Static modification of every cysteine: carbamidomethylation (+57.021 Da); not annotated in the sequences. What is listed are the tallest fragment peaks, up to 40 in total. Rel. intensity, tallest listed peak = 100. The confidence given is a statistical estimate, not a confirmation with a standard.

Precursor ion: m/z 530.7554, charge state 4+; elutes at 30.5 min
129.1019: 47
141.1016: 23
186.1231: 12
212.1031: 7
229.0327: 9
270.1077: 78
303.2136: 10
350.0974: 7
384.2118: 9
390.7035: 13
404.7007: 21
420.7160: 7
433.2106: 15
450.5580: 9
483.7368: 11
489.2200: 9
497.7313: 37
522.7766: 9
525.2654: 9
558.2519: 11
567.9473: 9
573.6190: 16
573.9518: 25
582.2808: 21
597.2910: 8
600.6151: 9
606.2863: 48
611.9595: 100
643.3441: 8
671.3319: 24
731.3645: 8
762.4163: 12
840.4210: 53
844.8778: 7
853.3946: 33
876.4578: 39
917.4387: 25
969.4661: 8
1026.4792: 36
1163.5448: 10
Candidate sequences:
- KGDQELHGEPTRIQEDPNG | 0.99
Calculated monoisotopic mass: 2118.9930 Da | Mass error: -0.2 ppm | Explained intensity: 45% | Backbone bonds with an ion: 8 of 18 | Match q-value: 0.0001 | Protein match: Cell adhesion molecule 3 (CADM3, Q8N126) | Protein positions: 167-185 | Neutral mass: 2118.992 Da | Order taken from the database: K1-G2, D3-E5, P10-E15, P17-G19
Peaks accounted for:
mz,ion
186.1231,b2
212.1031,internal PN
270.1077,y3-NH3
404.7007,b7(2+)
433.2106,b8(2+)
489.2200,b9-NH3(2+)
497.7313,b9(2+)
558.2519,b5
573.6190,b15(3+)
573.9518,b15(3+)+i
611.9595,b16(3+)
671.3319,b6
917.4387,b16(2+)

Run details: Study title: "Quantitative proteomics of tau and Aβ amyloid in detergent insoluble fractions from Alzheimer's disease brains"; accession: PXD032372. Biological source: Homo sapiens. Experimental condition: material: frontal cortex; clinical group: Alzheimer's disease. The sample was digested using Lys-N. The spectra come from Orbitrap Eclipse, and fragmentation was by HCD.